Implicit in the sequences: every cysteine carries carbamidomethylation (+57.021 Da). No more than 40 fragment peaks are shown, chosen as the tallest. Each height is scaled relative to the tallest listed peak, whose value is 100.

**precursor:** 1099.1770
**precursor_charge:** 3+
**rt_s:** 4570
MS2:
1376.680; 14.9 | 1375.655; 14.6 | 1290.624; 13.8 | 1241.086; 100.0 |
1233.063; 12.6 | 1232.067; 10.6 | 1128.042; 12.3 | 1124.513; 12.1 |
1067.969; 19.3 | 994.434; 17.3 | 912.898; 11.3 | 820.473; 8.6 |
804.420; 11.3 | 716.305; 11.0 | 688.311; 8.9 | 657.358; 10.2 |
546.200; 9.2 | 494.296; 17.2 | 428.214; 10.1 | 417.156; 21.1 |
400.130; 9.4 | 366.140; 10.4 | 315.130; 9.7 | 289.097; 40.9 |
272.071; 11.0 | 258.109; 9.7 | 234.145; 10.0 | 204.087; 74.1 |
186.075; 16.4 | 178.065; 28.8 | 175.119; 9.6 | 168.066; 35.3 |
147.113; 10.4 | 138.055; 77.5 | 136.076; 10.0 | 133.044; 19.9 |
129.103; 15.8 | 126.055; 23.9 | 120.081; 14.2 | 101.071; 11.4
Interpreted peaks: 147.11 is y1 +K | 234.15 is y2 +S | 494.30 is y4 +FL | 657.36 is y5 +Y | 804.42 is y6 +F | 1128.04 is y18++ | 1241.09 is y20++ +PE | 1290.62 is y21++ +V | 1375.66 is y23++ +GL | 289.10 is b2 +CQ | 417.16 is b3 +Q | 546.20 is b4 +E | 716.31 is b6 +GL | 129.10 is y1-H2O | 1232.07 is y20-H2O++ | 272.07 is b2-NH3 | 400.13 is b3-NH3 | 133.04 is a1 | 688.31 is a6 | 258.11 is int. QE | 315.13 is int. QEG | 428.21 is int. QEGL | 101.07 is Imm-Q | 120.08 is Imm-F | 136.08 is Imm-Y
Ranked matches: {"CQQEGLVPEGGVEEERDHWQQFYFLSK": "fairly high"}
Mods: only the fixed ones | Molecular formula: C146H211N39O47S | Theoretical neutral mass: 3294.5040 Da | Precursor error: +1.6 ppm | Protein: F-box only protein 2 (FBXO2, Q9UK22) | Position in protein: 92-118 | Observed mass: 3294.509 Da | Residues the ladder does not order: C1-Q2, G5-L6, P8-E9, G10-Q21, F24-L25

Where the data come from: Organism: Homo sapiens. Experimental condition: material: liver tissue; method: LC-MS/MS, Q Exactive HF. Proteolysis: trypsin. Fragmentation type: HCD.